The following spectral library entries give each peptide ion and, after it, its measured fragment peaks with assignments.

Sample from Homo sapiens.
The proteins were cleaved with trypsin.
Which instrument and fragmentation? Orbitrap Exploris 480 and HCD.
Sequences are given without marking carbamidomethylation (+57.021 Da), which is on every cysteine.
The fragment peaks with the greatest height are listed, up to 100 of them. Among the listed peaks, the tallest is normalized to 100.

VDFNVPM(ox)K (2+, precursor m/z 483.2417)
#1 120.08 <39> F immonium
#2 129.10 <6> y1-H2O
#3 130.09 <5> y1-NH3
#4 131.08 <4>
#5 134.04 <3>
#6 136.08 <3>
#7 143.12 <5>
#8 147.11 <7> y1
#9 159.11 <11>
#10 162.03 <2>
#11 169.10 <21>
#12 173.13 <3>
#13 183.12 <4>
#14 187.11 <31> a2
#15 197.07 <3>
#16 199.18 <4>
#17 208.02 <3>
#18 215.10 <40> b2
#19 221.13 <24>
#20 227.29 <28>
#21 227.30 <35>
#22 235.11 <7> internal DF-CO
#23 245.10 <12> internal PM(ox)
#24 249.12 <8>
#25 261.16 <4>
#26 262.12 <18> internal FN
#27 263.10 <3> internal DF
#28 263.35 <3>
#29 289.74 <3>
#30 316.00 <2>
#31 319.07 <3>
#32 327.20 <19> y3-CH4SO
#33 347.15 <3>
#34 358.16 <3>
#35 362.17 <5> b3
#36 362.58 <3>
#37 367.68 <3> y6-NH3^2
#38 376.19 <8> y6^2
#39 376.69 <4>
#40 377.15 <9> internal DFN
#41 391.20 <100> y3
#42 426.27 <6> y4-CH4SO
#43 476.21 <7> b4
#44 490.27 <12> y4
#45 498.34 <3>
#46 504.93 <3>
#47 540.31 <4> y5-CH4SO
#48 604.32 <14> y5
#49 608.25 <3>
#50 633.69 <3>
#51 683.05 <3>
#52 687.38 <15> y6-CH4SO
#53 717.38 <16>
#54 751.38 <46> y6
#55 779.43 <3>
#56 802.41 <22> y7-CH4SO
#57 848.40 <4> y7-H2O
#58 866.41 <37> y7
#59 900.61 <3>
#60 901.97 <3>
#61 1156.98 <4>
Match confidence: secure, 99%